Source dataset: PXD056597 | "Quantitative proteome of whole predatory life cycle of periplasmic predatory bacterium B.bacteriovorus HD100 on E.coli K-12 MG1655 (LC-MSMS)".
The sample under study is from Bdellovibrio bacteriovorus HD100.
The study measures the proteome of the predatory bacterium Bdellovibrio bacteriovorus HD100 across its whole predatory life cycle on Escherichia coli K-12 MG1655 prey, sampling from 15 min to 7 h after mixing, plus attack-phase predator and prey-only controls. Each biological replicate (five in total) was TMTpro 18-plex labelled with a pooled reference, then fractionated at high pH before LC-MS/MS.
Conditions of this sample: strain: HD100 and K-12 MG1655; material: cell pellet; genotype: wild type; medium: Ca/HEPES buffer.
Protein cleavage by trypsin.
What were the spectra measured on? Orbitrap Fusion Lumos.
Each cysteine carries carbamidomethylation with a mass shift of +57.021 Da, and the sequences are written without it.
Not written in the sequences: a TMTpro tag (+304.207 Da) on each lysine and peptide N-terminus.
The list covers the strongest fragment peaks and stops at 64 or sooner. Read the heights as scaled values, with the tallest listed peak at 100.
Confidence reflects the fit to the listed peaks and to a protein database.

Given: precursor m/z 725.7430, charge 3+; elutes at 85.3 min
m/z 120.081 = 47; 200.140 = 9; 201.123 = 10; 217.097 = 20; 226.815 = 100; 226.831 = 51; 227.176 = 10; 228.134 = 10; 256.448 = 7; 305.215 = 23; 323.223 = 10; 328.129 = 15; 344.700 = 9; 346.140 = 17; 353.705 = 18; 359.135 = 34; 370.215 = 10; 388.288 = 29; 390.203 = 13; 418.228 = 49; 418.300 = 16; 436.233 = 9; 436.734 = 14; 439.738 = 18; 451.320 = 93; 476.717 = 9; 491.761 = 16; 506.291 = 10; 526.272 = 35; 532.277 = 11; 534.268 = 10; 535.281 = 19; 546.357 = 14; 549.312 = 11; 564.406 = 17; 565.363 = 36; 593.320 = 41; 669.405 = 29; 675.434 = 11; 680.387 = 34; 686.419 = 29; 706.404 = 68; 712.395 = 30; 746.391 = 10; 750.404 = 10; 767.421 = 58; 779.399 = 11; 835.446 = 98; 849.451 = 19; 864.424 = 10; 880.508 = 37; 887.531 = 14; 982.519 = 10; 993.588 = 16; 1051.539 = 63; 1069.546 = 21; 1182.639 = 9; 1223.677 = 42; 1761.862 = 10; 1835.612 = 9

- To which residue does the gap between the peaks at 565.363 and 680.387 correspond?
  Gap: 115.024 | Match: aspartate (D) | Residue mass: 115.027

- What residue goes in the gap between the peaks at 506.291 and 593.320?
  Gap 87.029: serine (S), residue mass 87.032.

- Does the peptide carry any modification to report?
  The answer is no.

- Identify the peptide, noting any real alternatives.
  SNSLEFSLLLSDNK
Reliability: 0.99

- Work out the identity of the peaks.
  451.32: y1+, 565.36: y2+, 680.39: y3+, 767.42: y4+, 880.51: y5+, 993.59: y6+, 506.29: b2+, 593.32: b3+, 706.40: b4+, 835.45: b5+, 982.52: b6+, 1069.55: b7+, 1182.64: b8+, 750.40: y4-NH3+, 1051.54: b7-H2O+, 201.12: internal-SL, 227.18: internal-LL, 390.20: internal-LEF, 120.08: immonium F, 305.22: whole tag